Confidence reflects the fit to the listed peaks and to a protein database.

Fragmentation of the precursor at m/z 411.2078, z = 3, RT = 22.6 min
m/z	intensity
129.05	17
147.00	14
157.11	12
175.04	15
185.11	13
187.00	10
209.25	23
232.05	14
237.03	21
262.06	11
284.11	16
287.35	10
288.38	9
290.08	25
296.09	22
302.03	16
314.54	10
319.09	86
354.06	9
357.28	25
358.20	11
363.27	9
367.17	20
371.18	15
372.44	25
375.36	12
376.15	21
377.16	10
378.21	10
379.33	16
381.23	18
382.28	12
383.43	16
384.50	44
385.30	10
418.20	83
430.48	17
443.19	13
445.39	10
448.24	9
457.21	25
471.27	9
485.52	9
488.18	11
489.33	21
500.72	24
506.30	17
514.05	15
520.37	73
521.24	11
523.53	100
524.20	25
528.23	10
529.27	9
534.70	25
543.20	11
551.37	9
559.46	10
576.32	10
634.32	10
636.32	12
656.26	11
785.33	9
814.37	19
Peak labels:
| m/z | ion |
|---|---|
| 157.11 | y1-H2O |
| 175.04 | y1 |
| 232.05 | y2 |
| 319.09 | y3 |
| 372.44 | b7 2+ |
| 418.20 | y4 |
| 457.21 | b9 2+ |
| 489.33 | y5 |
| 500.72 | b10 2+ |
| 520.37 | b11-H2O 2+ |
| 576.32 | y6 |
| 656.26 | b6 |
| 814.37 | b8 |
Top hit: KYGGSYSAVSGR
How sure: 0.99
Mass error: +1.8 ppm; Bonds covered: 6 of 11; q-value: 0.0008; Order not shown by the fragments: K1-Y6

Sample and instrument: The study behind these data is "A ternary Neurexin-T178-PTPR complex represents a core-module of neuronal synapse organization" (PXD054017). The study covers Mus musculus and Rattus norvegicus. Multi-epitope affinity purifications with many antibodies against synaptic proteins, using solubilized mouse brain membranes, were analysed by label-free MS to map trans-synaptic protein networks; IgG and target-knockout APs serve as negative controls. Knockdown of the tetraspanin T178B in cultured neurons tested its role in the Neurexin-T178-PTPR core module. Sample conditions: material: brain membrane fraction; treatment: affinity purification with anti-NRX1-3; method: Orbitrap Elite, CID top10. Enzyme: trypsin. Fragmentation | CID. Fragment masses are of low resolution, good to about 0.5 m/z.